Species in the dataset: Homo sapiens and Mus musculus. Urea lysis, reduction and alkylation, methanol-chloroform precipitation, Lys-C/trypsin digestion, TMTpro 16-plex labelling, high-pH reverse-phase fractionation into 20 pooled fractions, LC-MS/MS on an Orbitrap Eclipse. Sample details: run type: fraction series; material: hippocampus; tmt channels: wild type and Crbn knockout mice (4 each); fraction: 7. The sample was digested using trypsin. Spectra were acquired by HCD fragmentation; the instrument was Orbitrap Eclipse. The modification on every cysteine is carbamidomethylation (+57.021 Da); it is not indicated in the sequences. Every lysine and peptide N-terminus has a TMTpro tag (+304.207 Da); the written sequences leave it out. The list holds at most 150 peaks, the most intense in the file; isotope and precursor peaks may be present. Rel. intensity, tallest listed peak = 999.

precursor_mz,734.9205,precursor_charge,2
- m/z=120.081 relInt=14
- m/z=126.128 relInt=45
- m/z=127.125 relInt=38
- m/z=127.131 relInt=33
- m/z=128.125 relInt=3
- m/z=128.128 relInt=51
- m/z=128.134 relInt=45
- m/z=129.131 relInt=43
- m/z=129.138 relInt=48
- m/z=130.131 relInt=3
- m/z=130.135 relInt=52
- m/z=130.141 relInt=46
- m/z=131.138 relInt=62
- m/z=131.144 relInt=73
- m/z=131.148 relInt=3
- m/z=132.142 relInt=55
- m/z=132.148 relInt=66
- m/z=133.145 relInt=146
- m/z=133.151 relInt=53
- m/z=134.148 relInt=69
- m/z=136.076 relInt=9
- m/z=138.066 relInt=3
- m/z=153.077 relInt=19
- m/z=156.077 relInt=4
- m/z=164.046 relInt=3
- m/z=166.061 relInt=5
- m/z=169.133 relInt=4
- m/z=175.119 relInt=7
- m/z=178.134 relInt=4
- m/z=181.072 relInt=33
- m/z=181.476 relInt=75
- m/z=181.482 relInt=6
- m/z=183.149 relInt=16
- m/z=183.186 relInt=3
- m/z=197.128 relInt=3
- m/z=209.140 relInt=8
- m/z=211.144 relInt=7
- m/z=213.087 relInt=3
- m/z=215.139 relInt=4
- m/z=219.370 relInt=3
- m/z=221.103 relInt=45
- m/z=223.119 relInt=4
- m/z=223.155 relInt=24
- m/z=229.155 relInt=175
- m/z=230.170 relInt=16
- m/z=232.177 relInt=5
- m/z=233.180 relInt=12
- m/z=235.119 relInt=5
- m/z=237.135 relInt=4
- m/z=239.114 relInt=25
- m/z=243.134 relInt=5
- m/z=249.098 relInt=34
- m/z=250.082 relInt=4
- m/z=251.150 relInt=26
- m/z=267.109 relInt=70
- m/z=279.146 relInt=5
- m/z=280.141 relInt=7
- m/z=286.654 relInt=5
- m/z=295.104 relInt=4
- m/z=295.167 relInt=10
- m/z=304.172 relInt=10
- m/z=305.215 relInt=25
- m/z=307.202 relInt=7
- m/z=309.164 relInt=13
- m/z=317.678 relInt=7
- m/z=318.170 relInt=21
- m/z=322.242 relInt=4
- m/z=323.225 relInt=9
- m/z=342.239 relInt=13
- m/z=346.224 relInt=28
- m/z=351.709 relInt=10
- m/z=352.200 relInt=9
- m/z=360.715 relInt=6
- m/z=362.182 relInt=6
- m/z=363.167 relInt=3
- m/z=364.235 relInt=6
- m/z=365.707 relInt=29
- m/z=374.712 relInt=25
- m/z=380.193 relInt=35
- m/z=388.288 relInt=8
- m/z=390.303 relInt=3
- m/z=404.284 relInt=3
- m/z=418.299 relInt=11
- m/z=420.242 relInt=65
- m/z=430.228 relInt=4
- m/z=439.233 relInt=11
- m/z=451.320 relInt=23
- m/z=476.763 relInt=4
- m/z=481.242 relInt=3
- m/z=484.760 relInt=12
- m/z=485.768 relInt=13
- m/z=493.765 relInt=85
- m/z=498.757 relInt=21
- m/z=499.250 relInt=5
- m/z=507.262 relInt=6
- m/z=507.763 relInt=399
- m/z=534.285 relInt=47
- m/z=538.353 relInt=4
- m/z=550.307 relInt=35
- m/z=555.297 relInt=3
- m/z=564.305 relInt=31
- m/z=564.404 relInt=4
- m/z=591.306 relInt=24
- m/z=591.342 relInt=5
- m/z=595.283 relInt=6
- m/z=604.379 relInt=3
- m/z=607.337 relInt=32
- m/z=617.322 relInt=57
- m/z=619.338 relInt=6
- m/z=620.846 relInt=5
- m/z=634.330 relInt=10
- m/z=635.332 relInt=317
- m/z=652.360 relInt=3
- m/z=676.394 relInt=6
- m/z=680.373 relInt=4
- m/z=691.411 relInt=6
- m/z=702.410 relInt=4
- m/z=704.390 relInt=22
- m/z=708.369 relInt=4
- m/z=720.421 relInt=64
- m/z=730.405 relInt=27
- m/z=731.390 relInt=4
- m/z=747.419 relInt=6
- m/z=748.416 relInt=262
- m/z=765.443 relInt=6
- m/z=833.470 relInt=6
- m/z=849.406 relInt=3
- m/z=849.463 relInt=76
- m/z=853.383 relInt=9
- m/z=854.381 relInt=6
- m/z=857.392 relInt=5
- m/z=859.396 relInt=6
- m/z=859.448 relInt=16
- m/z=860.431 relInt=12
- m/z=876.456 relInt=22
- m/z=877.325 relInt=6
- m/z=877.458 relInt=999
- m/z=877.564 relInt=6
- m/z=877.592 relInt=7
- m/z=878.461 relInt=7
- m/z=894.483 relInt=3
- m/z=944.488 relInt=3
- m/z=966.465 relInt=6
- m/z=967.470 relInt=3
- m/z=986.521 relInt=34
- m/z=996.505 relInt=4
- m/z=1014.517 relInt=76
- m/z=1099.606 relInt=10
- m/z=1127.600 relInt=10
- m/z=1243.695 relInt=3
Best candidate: DNTIEHLLPL
Probability correct: 99%
Theoretical neutral mass: 1467.8258 Da | Error: +0.5 ppm | Intensity explained: 80% | Backbone bonds with an ion: 8 of 9 | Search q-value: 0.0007 | Order not shown by the fragments: P9-L10
Annotation:
  877.458 b5
  507.763 b6++
  635.332 b3
  748.416 b4
  229.155 y2
  133.145 reporter
  849.463 a5
  1014.517 b6
  131.144 reporter
  267.109 int. EH
  134.148 reporter
  132.148 reporter
  420.242 b1
  720.421 a4
  131.138 reporter
  617.322 b3-H2O
  132.142 reporter
  133.151 reporter
  130.135 reporter
  128.128 reporter
  129.138 reporter
  534.285 b2
  130.141 reporter
  128.134 reporter
  126.128 reporter
  129.131 reporter
  127.125 reporter
  380.193 int. IEH
  249.098 int. EH-H2O
  986.521 a6
  127.131 reporter
  607.337 a3
  564.305 b7++
  730.405 b4-H2O
  251.150 int. HL
  239.114 int. EH-CO
  305.215 tag ion
  223.155 int. HL-CO
  498.757 b6-H2O++
  859.448 b5-H2O
  342.239 y3
  860.431 b5-NH3
  1127.600 b7
  1099.606 a7
  878.461 b5 isotope
  211.144 y2-H2O
  362.182 int. IEH-H2O
  364.235 int. HLL
  620.846 b8++
  243.134 int. IE
  499.250 b6-NH3++
  996.505 b6-H2O
  731.390 b4-NH3
  215.139 int. TI
  131.148 reporter
  555.297 b7-H2O++
  128.125 reporter
  481.242 int. TIEH
  197.128 int. TI-H2O
  130.131 reporter